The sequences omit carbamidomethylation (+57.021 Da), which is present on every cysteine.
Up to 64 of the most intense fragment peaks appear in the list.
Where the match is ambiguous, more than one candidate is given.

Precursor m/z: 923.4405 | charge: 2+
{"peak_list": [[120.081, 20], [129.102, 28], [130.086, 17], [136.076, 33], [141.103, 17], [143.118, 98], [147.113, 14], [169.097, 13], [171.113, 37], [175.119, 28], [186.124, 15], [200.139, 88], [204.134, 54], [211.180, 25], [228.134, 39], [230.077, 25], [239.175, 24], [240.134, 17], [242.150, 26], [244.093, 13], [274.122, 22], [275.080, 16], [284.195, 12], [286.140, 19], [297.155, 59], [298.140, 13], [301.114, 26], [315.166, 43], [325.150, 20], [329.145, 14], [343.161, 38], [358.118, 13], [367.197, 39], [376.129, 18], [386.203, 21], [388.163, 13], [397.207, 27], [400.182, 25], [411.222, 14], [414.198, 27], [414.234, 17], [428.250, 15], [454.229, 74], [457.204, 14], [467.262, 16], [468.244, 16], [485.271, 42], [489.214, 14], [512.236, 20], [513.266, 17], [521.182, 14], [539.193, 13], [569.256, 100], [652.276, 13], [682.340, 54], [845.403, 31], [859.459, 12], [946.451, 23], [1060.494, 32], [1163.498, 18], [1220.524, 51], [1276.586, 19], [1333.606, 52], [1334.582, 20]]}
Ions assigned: 204.134 [y2 +KG], 367.197 [y3 +Y], 454.229 [y4 +S], 569.256 [y5 +D], 682.340 [y6 +I], 845.403 [y7 +Y], 946.451 [y8 +T], 1060.494 [y9 +N], 1220.524 [y10 +C], 1333.606 [y11 +L], 171.113 [b2 +AV], 228.134 [b3 +G], 343.161 [b4 +D], 400.182 [b5 +G], 513.266 [b6 +I], 186.124 [y2-18], 325.150 [b4-18], 143.118 [a2], 200.139 [a3], 315.166 [a4], 485.271 [a6], 230.077 [internal-GDG], 274.122 [internal-LC], 275.080 [internal-CN], 284.195 [internal-GIL], 286.140 [internal-DGI], 329.145 [internal-VGDG], 358.118 [internal-CNT-18], 376.129 [internal-CNT], 388.163 [internal-LCN], 489.214 [internal-LCNT], 539.193 [internal-CNTY], 136.076 [imm. Y]
Possible identities:
1. AVGDGILCNTYIDSYKG (confidence 0.99)
PTMs: only the fixed ones
Molecular formula: C80H124N20O28S
Monoisotopic mass: 1844.8615 Da
Backbone bonds with an ion: 14 of 16
Source protein: Programmed cell death protein 4 (PDCD4, Q53EL6)
Observed mass: 1844.866 Da
Order taken from the database: A1-V2, K16-G17

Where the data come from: Material from Homo sapiens was analysed. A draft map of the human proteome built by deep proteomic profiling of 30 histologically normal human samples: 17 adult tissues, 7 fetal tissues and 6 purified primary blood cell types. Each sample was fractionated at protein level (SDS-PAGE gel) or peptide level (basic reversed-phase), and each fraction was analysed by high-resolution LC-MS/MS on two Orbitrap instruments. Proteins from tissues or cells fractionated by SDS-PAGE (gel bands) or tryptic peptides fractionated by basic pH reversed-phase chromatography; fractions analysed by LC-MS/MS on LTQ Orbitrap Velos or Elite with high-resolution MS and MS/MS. Recorded for this sample: clinical group: histologically normal; time: adult; material: B cells; extract: SDS-PAGE gel protein fractionation; method: gel fractionation, LTQ Orbitrap Elite; fraction: 13. The data were collected using HCD fragmentation.